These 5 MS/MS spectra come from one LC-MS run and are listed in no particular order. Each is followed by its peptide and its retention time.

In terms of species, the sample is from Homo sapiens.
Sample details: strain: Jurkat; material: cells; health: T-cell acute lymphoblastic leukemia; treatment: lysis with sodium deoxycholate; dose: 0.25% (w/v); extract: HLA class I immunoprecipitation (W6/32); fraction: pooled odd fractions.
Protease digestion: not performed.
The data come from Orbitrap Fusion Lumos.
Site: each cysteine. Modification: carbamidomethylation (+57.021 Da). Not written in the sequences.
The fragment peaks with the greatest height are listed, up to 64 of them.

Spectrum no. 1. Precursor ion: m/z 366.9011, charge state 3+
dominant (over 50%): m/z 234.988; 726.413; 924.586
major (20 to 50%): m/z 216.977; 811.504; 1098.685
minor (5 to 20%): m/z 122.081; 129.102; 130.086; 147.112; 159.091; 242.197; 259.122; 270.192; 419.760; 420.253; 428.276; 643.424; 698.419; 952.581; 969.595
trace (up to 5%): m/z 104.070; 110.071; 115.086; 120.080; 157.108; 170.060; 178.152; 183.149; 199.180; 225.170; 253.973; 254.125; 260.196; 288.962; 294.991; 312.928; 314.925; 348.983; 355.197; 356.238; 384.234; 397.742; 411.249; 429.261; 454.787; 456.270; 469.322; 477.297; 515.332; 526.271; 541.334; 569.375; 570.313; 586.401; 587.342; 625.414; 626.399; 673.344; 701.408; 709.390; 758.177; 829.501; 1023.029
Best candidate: RIWGGRLIK, very high
What each peak is:
129.102 y1-H2O
130.086 y1-NH3
147.112 y1
159.091 W immonium
242.197 a2
260.196 y2
270.192 b2
355.197 b6-NH3^2+
384.234 internal GGRL
411.249 b7-H2O^2+
420.253 b7^2+
428.276 a3
456.270 b3
569.375 y5-NH3
570.313 b5
586.401 y5
626.399 y6-NH3
643.424 y6
698.419 a6
709.390 b6-NH3
726.413 b6
829.501 y7
924.586 a8
952.581 b8
1098.685 precursor
RT: 37.9 min

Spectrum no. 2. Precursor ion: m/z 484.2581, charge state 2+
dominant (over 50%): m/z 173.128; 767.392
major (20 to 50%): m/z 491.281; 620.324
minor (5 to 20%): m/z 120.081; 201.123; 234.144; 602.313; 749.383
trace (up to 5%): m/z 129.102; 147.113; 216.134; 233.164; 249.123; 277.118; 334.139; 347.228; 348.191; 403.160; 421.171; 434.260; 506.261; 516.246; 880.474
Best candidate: SLFEGSLSK, very high
What each peak is:
120.081 F immonium
129.102 y1-H2O
147.113 y1
173.128 a2
201.123 b2
216.134 y2-H2O
234.144 y2
249.123 internal FE-CO
277.118 internal FE
334.139 internal FEG
347.228 y3
348.191 b3
421.171 internal FEGS
434.260 y4
491.281 y5
516.246 b5-H2O
602.313 y6-H2O
620.324 y6
749.383 y7-H2O
767.392 y7
880.474 y8
RT: 54.8 min

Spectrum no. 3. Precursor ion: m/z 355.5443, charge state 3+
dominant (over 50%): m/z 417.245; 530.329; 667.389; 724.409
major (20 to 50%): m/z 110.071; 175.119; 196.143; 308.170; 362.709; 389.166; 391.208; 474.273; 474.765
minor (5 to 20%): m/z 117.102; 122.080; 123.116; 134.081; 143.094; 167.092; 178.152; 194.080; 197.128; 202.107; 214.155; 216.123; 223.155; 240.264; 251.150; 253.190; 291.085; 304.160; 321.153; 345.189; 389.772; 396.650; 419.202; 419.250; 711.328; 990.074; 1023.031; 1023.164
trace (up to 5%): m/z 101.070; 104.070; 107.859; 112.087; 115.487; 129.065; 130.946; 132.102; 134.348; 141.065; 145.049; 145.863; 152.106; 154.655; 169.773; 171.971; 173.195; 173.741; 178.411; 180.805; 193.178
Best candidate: VQLGHILER, very high
What each peak is:
101.070 Q immonium
110.071 H immonium
112.087 R-NH3 immonium
175.119 y1
223.155 internal HI-CO
251.150 internal HI
304.160 y2
308.170 internal LGH
362.709 y6^2+
417.245 y3
419.250 y7^2+
474.273 y8-H2O^2+
474.765 y8-NH3^2+
530.329 y4
667.389 y5
724.409 y6
RT: 48.1 min

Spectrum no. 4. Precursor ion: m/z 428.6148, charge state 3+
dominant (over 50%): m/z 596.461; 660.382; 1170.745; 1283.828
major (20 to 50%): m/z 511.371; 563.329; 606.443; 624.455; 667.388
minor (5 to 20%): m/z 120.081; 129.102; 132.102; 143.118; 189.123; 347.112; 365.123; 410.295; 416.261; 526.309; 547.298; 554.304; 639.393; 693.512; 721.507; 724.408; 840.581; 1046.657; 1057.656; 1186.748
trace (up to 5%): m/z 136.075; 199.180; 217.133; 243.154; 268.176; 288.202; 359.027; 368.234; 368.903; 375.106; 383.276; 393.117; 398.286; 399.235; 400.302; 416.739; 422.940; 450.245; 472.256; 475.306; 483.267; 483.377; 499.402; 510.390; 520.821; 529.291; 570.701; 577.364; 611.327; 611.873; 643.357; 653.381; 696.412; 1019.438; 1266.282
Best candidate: LIRKLPFQRL, very high
What each peak is:
120.081 F immonium
132.102 y1
199.180 a2
288.202 y2
383.276 b3
398.286 internal IRK
399.235 y3-NH3
416.261 y3
422.940 precursor-NH3^3+
483.377 a4
511.371 b4
520.821 y8-NH3^2+
529.291 internal PFQR
563.329 y4
577.364 y9-NH3^2+
596.461 a5
606.443 b5-H2O
624.455 b5
643.357 y5-NH3
660.382 y5
693.512 a6
721.507 b6
1057.656 y8
1170.745 y9
1283.828 precursor
RT: 48.2 min

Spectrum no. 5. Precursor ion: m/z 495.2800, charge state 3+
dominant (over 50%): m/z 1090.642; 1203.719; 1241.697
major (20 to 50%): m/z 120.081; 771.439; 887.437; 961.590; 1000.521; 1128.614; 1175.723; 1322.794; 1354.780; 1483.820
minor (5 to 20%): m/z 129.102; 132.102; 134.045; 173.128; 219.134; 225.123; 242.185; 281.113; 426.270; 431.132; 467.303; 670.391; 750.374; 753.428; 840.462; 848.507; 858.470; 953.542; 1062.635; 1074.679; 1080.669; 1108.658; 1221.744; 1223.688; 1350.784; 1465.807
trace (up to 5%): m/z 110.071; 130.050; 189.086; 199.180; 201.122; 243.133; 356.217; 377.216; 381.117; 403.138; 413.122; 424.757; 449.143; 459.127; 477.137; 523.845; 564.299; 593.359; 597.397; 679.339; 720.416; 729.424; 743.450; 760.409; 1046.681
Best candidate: [Acetyl]-SILKIHAREIFD, very high
What each peak is:
110.071 H immonium
120.081 F immonium
130.050 b1
134.045 y1
225.123 b2-H2O
242.185 internal LK
243.133 b2
281.113 y2
356.217 b3
593.359 b10-H2O^2+
597.397 b5
679.339 y5
750.374 y6
887.437 y7
961.590 b8
1000.521 y8
1062.635 a9
1090.642 b9
1128.614 y9
1175.723 a10
1203.719 b10
1223.688 y10-H2O
1241.697 y10
1322.794 a11
1350.784 b11
1354.780 y11
1483.820 precursor
RT: 70.6 min